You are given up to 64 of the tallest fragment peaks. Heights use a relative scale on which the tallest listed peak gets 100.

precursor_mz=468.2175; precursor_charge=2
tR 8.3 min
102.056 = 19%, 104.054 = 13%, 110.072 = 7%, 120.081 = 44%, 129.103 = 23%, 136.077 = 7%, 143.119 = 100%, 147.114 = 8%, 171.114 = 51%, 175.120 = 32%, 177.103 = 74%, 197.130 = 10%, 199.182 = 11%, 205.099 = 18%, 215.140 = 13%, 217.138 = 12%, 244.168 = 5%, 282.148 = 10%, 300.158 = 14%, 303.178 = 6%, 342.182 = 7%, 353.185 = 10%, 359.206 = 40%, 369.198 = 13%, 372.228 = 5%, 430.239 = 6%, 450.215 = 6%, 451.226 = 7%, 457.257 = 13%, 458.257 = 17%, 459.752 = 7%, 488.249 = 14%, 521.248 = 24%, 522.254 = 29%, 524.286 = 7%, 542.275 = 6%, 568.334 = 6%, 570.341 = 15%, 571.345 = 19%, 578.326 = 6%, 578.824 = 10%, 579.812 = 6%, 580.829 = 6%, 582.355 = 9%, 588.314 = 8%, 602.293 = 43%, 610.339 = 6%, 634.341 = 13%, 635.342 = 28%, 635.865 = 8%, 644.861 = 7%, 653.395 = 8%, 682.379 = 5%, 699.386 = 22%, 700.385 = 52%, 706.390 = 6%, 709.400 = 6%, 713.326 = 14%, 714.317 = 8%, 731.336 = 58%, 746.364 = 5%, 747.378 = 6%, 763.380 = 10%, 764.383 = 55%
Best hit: GFENEPSR
Posterior probability: 0.99
Mods: none
Calculated mass: 934.4145 Da
Precursor error: +6.4 ppm
Matched intensity: 32%
Bond coverage: 5 of 7
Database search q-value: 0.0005
From protein: CxxC-x17-CxxC domain protein (DEACI_2588, A0A8S0XXR9)
Residues whose order the peaks leave open: G1-F2, P6-S7
Peak labels: 102.056 = immonium E | 120.081 = immonium F | 175.120 = y1 | 177.103 = a2 | 205.099 = b2 | 342.182 = y3-17 | 359.206 = y3 | 488.249 = y4 | 602.293 = y5 | 713.326 = y6-18 | 731.336 = y6

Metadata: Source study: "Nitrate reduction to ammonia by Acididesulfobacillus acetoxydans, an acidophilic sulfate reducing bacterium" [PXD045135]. The sample derives from Acididesulfobacillus acetoxydans. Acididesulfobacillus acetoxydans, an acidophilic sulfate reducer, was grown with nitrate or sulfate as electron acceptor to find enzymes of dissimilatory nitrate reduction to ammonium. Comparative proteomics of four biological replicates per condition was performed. Sample details: strain: DSM 29876; material: cells; medium: anoxic basal medium with glycerol and yeast extract; time: mid-exponential phase; treatment: sulfate as electron acceptor (20 mM sulfate). The proteins were cleaved with trypsin. The instrument in this experiment was Orbitrap Exploris 480; ions were fragmented by HCD.